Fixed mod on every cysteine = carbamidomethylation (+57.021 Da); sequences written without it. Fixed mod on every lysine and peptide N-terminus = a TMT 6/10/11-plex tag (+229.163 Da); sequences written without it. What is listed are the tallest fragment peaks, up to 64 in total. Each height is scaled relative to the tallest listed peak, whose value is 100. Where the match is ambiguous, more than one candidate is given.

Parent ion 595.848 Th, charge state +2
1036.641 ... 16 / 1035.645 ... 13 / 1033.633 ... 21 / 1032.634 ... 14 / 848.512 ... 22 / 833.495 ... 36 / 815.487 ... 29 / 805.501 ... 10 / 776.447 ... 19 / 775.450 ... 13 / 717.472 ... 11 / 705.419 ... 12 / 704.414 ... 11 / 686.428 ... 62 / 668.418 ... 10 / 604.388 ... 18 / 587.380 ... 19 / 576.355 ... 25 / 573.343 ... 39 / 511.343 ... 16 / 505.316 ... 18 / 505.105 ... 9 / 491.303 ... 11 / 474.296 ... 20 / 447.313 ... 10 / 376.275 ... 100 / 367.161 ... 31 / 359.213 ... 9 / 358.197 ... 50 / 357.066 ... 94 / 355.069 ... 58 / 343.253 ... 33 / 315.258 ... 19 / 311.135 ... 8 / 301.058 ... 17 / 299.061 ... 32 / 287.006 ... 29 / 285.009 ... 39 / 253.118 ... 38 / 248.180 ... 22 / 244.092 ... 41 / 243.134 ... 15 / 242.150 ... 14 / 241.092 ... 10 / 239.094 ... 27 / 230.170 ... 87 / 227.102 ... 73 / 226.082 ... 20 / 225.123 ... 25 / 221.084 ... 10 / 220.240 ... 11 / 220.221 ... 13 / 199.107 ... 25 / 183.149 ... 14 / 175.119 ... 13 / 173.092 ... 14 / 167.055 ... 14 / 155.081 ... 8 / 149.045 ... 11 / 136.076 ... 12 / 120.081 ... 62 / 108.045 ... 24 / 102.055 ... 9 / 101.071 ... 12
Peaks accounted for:
m/z 358.20: y3
m/z 359.21: b1
m/z 573.34: b3
m/z 686.43: b4
m/z 833.50: b5
m/z 243.13: y2-H2O
m/z 668.42: b4-H2O
m/z 815.49: b5-H2O
m/z 805.50: a5
m/z 102.06: immonium E
m/z 120.08: immonium F
m/z 230.17: tag ion
Sequences that fit:
1. ELTIFPEL | 90%
Mods: only the fixed ones
Chemical formula: C54[13C]4H92N9[15N]O16
Theoretical neutral mass: 1189.6797 Da
Share of listed intensity explained: 26%
Bonds covered: 4 of 7
Observed mass: 1189.681 Da

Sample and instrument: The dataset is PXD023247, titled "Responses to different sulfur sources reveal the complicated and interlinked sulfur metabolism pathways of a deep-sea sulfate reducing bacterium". Derived from Oceanidesulfovibrio marinus. Sample details: run type: fraction series; strain: CS1; material: cells. The peptides result from digestion with trypsin. Acquisition: HCD on Q Exactive Plus.